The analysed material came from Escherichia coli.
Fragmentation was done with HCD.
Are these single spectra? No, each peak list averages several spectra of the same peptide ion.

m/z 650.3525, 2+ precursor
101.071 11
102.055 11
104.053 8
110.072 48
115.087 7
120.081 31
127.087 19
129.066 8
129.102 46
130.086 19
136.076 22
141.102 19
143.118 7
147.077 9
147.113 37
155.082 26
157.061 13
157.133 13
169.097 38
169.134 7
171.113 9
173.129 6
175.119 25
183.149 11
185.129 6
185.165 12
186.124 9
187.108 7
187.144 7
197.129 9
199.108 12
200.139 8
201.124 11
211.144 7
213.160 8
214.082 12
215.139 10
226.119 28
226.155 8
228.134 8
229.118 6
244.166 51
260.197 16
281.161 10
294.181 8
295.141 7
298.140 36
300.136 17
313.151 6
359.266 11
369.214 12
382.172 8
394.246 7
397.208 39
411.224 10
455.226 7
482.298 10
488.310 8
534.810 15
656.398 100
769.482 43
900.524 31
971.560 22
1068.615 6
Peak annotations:
147.113: y1 +K
260.197: y2 +L
359.266: y3 +V
488.310: y4 +E
656.398: y6 +PA
769.482: y7 +L
900.524: y8 +M
971.560: y9 +A
1068.615: y10 +P
534.810: y10(2+)
129.102: y1-H2O
130.086: y1-NH3
157.061: b2-H2O
214.082: b3-H2O
382.172: b5-H2O
147.077: a2
226.119: int GPA
298.140: int PAE
300.136: int PAM
313.151: int SGPA
397.208: int PAEV
411.224: int LPAE
102.055: imm. E
104.053: imm. M
Candidates:
- SSGPAMLPAEVLK: very high
Molecular formula: C57H98N14O18S
Bond coverage: 9 of 12
Source protein: Phosphoserine aminotransferase (serC, P23721)
Position in protein: 8-20
Order not shown by the fragments: S1-G3, P8-A9